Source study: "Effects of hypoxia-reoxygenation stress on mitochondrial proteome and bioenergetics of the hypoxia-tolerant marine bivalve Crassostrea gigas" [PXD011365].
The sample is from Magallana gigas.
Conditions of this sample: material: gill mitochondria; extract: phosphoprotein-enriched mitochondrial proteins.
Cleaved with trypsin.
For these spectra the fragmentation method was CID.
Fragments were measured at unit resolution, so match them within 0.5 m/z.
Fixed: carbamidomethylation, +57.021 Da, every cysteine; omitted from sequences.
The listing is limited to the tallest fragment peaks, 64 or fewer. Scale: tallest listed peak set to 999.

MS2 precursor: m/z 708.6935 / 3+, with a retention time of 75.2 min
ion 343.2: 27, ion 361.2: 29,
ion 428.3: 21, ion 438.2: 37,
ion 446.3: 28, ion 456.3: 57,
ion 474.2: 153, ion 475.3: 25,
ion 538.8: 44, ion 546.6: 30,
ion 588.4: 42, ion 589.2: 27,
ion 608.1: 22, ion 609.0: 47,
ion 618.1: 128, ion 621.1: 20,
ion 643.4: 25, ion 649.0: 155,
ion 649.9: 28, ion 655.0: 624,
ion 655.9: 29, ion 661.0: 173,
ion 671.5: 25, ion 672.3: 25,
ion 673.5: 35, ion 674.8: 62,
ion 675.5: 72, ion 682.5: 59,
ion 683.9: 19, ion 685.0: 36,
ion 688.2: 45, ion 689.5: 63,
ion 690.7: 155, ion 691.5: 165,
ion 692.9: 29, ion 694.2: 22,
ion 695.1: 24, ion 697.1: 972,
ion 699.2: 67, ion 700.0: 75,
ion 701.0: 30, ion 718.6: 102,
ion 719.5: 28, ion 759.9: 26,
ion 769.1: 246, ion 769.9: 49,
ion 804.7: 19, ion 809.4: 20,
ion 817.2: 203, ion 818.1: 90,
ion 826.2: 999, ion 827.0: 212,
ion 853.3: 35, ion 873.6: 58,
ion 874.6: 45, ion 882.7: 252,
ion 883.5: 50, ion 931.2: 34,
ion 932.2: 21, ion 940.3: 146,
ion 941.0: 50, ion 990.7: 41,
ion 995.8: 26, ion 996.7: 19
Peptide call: GSTDINTSNPNGLNALHLASK
Conf.: 0.90
Lower-ranked matches: none
Modifications: none
Formula: C88H146N28O33
Theoretical neutral mass: 2123.0607 Da
Cleavages seen: 7 of 20
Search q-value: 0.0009
From protein: Ankyrin-2 (CGI_10019530, K1Q086)
Position in protein: 61-81
Organism: Magallana gigas
Order not shown by the fragments: G1-S2, S8-N9, P10-K21
Interpreted peaks:
ion 343.2: 27 "unassigned", ion 361.2: 29 "b4",
ion 428.3: 21 "unassigned", ion 438.2: 37 "unassigned",
ion 446.3: 28 "unassigned", ion 456.3: 57 "unassigned",
ion 474.2: 153 "b5", ion 475.3: 25 "b5 isotope",
ion 538.8: 44 "unassigned", ion 546.6: 30 "unassigned",
ion 588.4: 42 "unassigned", ion 589.2: 27 "unassigned",
ion 608.1: 22 "unassigned", ion 609.0: 47 "unassigned",
ion 618.1: 128 "y12++", ion 621.1: 20 "unassigned",
ion 643.4: 25 "unassigned", ion 649.0: 155 "unassigned",
ion 649.9: 28 "unassigned", ion 655.0: 624 "unassigned",
ion 655.9: 29 "unassigned", ion 661.0: 173 "y19+++",
ion 671.5: 25 "unassigned", ion 672.3: 25 "unassigned",
ion 673.5: 35 "unassigned", ion 674.8: 62 "unassigned",
ion 675.5: 72 "unassigned", ion 682.5: 59 "unassigned",
ion 683.9: 19 "unassigned", ion 685.0: 36 "unassigned",
ion 688.2: 45 "unassigned", ion 689.5: 63 "b7",
ion 690.7: 155 "unassigned", ion 691.5: 165 "unassigned",
ion 692.9: 29 "unassigned", ion 694.2: 22 "unassigned",
ion 695.1: 24 "unassigned", ion 697.1: 972 "unassigned",
ion 699.2: 67 "unassigned", ion 700.0: 75 "unassigned",
ion 701.0: 30 "unassigned", ion 718.6: 102 "y14++",
ion 719.5: 28 "unassigned", ion 759.9: 26 "unassigned",
ion 769.1: 246 "y15++", ion 769.9: 49 "unassigned",
ion 804.7: 19 "unassigned", ion 809.4: 20 "unassigned",
ion 817.2: 203 "unassigned", ion 818.1: 90 "unassigned",
ion 826.2: 999 "y16++", ion 827.0: 212 "unassigned",
ion 853.3: 35 "unassigned", ion 873.6: 58 "unassigned",
ion 874.6: 45 "unassigned", ion 882.7: 252 "y17++",
ion 883.5: 50 "unassigned", ion 931.2: 34 "unassigned",
ion 932.2: 21 "unassigned", ion 940.3: 146 "y18++",
ion 941.0: 50 "unassigned", ion 990.7: 41 "y19++",
ion 995.8: 26 "unassigned", ion 996.7: 19 "unassigned"